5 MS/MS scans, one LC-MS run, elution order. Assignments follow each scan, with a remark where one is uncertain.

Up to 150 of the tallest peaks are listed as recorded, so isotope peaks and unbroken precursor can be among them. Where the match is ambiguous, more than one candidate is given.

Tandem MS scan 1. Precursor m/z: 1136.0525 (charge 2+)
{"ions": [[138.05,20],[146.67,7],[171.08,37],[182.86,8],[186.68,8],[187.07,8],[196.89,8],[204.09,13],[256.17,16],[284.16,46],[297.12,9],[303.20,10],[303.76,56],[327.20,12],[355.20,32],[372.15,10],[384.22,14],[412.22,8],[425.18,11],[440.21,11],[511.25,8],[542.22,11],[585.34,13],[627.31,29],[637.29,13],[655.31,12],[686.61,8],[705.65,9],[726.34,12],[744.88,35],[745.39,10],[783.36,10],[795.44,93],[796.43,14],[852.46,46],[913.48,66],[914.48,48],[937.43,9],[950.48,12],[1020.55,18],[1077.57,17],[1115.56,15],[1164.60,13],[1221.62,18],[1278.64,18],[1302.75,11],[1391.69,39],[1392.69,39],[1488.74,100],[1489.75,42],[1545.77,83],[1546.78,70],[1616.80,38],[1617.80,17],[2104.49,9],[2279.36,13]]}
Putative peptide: GEGGAP[Oxidation]GIAGPP[Oxidation]GGSGPAGPP[Oxidation]GPQGVK, probability 0.70
Peak assignments: 303.20 [y3], 585.34 [y6], 795.44 [y8], 852.46 [y9], 1020.55 [y11], 1077.57 [y12], 1164.60 [y13], 1221.62 [y14], 1278.64 [y15], 1391.69 [y16], 1488.74 [y17], 744.88 [y17++], 1545.77 [y18], 1616.80 [y19], 950.48 [y22++], 187.07 [b2], 372.15 [b5], 542.22 [b7], 655.31 [b8], 726.34 [b9], 783.36 [b10], 637.29 [b8-H2O], 627.31 [a8], 171.08 [int(P[Oxidation]G)], 284.16 [int(P[Oxidation]GI)], 355.20 [int(AP[Oxidation]GI)], 412.22 [int(P[Oxidation]GIAG)], 745.39 [y17++ M+1], 796.43 [y8 M+1], 1392.69 [y16 M+1], 1489.75 [y17 M+1], 1546.78 [y18 M+1], 1617.80 [y19 M+1]

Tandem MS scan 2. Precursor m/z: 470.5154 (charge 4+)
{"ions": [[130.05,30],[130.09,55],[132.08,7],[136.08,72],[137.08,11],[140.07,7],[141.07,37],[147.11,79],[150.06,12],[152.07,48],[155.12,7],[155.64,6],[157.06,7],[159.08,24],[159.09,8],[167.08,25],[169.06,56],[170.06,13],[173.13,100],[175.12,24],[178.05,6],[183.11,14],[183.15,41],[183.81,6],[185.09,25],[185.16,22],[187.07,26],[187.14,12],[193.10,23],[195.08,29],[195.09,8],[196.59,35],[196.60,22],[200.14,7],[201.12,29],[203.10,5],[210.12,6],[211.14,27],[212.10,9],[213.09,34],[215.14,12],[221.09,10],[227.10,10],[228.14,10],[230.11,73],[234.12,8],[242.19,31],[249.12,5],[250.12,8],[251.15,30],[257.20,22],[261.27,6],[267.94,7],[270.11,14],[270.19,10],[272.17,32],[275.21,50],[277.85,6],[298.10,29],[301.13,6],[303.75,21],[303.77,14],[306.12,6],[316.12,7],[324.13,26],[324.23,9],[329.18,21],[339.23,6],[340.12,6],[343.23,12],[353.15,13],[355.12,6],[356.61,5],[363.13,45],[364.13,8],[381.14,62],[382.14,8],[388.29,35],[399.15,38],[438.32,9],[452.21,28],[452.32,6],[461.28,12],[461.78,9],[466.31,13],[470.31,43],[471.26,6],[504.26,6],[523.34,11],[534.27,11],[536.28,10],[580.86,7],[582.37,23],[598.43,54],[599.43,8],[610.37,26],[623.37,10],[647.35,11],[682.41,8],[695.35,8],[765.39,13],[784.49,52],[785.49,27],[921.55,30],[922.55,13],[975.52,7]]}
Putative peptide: EGETVTQVIHGEPIIKK as its M+1 isotope, probability 0.99
Modified residues: none
Chemical formula: C83H140N22O27
Bonds covered: 8 of 16
Source protein: Periostin (POSTN, F6Y0G5)
Protein's organism: Equus caballus
Order not fixed by the main ion series: E1-G2, T4-I9, G11-E12, P13-I14
Peak assignments: 147.11 [y1], 275.21 [y2], 388.29 [y3], 598.43 [y5], 784.49 [y7], 921.55 [y8], 461.28 [y8++], 187.07 [b2], 316.12 [b3], 130.09 [y1-NH3], 257.20 [y2-H2O], 169.06 [b2-H2O], 298.10 [b3-H2O], 399.15 [b4-H2O], 159.08 [a2], 306.12 [int(HGE-H2O)], 324.13 [int(HGE)], 324.23 [int(PII)], 329.18 [int(VTQ)], 461.78 [y8++ M+1], 599.43 [y5 M+1], 785.49 [y7 M+1], 922.55 [y8 M+1]

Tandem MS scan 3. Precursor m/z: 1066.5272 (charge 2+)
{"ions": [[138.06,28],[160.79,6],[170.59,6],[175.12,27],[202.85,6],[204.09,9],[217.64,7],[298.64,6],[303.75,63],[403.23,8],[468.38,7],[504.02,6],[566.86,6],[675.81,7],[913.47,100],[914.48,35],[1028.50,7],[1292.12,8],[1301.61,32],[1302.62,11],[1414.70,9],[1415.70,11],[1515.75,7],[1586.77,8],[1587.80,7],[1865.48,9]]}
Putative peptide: VTENTATISWDPVQADIDR as its M+1 isotope, probability 0.90
Modified residues: none
Chemical formula: C91H143N25O34
Bonds covered: 8 of 18
Source protein: Tenascin-N (TNN, A0A9L0RQL3)
Protein's organism: Equus caballus
Order not fixed by the main ion series: V1-T5, T7-I8, S9-W10, P12-V13, Q14-D16, I17-D18
Peak assignments: 175.12 [y1], 403.23 [y3], 913.47 [y8], 1028.50 [y9], 1301.61 [y11], 1515.75 [y13], 1586.77 [y14], 1414.70 [b13], 914.48 [y8 M+1], 1302.62 [y11 M+1], 1415.70 [b13 M+1]

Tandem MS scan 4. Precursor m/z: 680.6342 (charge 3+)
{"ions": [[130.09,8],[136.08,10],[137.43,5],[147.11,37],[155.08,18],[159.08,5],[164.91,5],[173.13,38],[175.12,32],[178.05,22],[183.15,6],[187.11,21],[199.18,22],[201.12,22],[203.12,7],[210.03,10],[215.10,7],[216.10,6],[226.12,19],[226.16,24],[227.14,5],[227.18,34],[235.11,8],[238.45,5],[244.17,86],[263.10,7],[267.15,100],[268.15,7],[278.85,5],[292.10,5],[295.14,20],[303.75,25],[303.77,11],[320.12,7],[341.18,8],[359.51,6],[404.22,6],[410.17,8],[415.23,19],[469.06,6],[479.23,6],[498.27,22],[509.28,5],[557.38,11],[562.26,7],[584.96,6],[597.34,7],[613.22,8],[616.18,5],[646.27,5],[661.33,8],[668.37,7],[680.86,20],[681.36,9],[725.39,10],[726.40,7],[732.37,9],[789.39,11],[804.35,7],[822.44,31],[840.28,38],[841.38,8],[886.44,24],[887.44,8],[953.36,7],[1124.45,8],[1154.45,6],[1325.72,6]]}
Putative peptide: FFDSFGDLSNPGAVM[Oxidation]GNPK, carrying an aluminium ion in place of three protons (+23.958 Da) at an undetermined site, probability 0.90
Source protein: Hemoglobin subunit beta (HBB, P02062)
Protein's organism: Equus caballus
Peak assignments: 147.11 [y1], 244.17 [y2], 415.23 [y4], 562.26 [y5], 661.33 [y6], 732.37 [y7], 789.39 [y8], 886.44 [y9], 295.14 [b2], 410.17 [b3], 840.28 [b7], 953.36 [b8], 1154.45 [b10], 130.09 [y1-NH3], 226.16 [y2-H2O], 227.14 [y2-NH3], 341.18 [y3-NH3], 498.27 [y5-CH4SO], 597.34 [y6-CH4SO], 668.37 [y7-CH4SO], 725.39 [y8-CH4SO], 822.44 [y9-CH4SO], 267.15 [a2], 155.08 [int(PG)], 173.13 [int(LS-CO)], 201.12 [int(LS)], 226.12 [int(PGA)], 235.11 [int(SF)], 263.10 [int(FD)], 268.15 [a2 M+1], 726.40 [y8-CH4SO M+1], 887.44 [y9 M+1]

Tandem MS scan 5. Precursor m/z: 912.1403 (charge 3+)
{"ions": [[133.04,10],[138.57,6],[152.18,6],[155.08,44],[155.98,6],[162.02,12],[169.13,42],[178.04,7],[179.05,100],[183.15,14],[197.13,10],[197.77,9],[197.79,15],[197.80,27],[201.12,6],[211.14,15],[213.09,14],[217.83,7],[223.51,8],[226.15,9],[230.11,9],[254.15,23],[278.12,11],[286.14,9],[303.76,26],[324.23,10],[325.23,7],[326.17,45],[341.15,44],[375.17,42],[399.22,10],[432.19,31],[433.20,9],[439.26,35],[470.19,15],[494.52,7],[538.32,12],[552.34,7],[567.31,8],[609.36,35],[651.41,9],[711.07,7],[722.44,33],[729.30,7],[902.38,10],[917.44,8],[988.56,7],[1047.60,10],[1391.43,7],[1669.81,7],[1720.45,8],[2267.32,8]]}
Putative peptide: LPIIDVAPLDIGAPDQEFGIDIGPVC[Carbamidomethyl], probability 0.90
Modified residues: carbamidomethylation on C26
Chemical formula: C124H196N28O39S
Bonds covered: 10 of 25
Source protein: Collagen type I alpha 1 chain (COL1A1, A0A9L0RB71)
Protein's organism: Equus caballus
Cleavage: one end was not made by the enzyme
Order not fixed by the main ion series: L1-P2, I4-D5, P8-D10, I11-I22
Peak assignments: 179.05 [y1], 278.12 [y2], 375.17 [y3], 432.19 [y4], 211.14 [b2], 324.23 [b3], 552.34 [b5], 651.41 [b6], 722.44 [b7], 1047.60 [b10], 183.15 [a2], 254.15 [int(GPV)], 286.14 [int(DVA)], 326.17 [int(PLD)], 341.15 [int(PDQ)], 399.22 [int(IDVA)], 439.26 [int(PIID)], 470.19 [int(PDQE)], 538.32 [int(PIIDV)], 567.31 [int(PLDIGA)], 609.36 [int(PIIDVA)], 133.04 [Imm-C(cam)], 433.20 [y4 M+1]

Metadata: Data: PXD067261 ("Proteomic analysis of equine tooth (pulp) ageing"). organism=Equus caballus. The sample: material: dental pulp of cheek tooth; extract: guanidine hydrochloride extract. Protease for the digest: trypsin. Instrument of acquisition: Q Exactive HF.